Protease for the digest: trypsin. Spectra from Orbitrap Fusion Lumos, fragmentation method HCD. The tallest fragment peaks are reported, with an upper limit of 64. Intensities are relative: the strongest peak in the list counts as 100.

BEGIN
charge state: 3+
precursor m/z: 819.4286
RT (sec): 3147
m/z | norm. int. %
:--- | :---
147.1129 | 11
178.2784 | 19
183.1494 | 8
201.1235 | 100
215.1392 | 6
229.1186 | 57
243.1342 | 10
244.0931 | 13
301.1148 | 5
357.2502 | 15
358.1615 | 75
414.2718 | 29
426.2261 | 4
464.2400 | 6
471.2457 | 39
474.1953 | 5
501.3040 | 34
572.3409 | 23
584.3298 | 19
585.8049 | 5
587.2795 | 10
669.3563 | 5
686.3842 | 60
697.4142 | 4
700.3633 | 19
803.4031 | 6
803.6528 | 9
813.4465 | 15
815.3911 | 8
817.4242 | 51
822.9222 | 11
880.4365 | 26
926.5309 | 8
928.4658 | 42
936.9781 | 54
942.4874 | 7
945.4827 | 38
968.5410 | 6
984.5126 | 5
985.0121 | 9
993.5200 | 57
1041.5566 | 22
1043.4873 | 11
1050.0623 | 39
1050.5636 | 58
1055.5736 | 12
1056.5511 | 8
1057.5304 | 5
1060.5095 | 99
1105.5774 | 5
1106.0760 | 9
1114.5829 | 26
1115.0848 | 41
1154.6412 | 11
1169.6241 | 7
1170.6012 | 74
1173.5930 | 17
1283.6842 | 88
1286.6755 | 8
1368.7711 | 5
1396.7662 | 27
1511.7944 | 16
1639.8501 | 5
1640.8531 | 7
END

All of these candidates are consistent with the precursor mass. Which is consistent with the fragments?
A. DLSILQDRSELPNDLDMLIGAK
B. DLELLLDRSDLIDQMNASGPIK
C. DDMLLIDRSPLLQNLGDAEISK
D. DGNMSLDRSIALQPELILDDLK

B

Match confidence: firm, 99%
Peaks accounted for: y1 at 147.1129, y3 at 357.2502, y4 at 414.2718, y5 at 501.3040, y6 at 572.3409, y7 at 686.3842, y8 at 817.4242, y9 at 945.4827, y10 at 1060.5095, y11 at 1173.5930, y12 at 1286.6755, y15²⁺ at 822.9222, y16²⁺ at 880.4365, y17²⁺ at 936.9781, y18²⁺ at 993.5200, y19²⁺ at 1050.0623, y20²⁺ at 1114.5829, b2 at 229.1186, b3 at 358.1615, b4 at 471.2457, b5 at 584.3298, b6 at 697.4142, b8 at 968.5410, b9 at 1055.5736, b10 at 1170.6012, b10²⁺ at 585.8049, b11 at 1283.6842, b12 at 1396.7662, b13 at 1511.7944, b14 at 1639.8501, y7-NH3 at 669.3563, y9-H2O²⁺ at 464.2400, y10-NH3 at 1043.4873, y18-H2O²⁺ at 984.5126, y18-NH3²⁺ at 985.0121, y19-NH3²⁺ at 1041.5566, y20-H2O²⁺ at 1105.5774, y20-NH3²⁺ at 1106.0760, a2 at 201.1235, a12 at 1368.7711, LE-CO internal at 215.1392, LE internal at 243.1342, DQ internal at 244.0931, DRSD internal at 474.1953, y19²⁺ iso1 at 1050.5636, y20²⁺ iso1 at 1115.0848, b14 iso1 at 1640.8531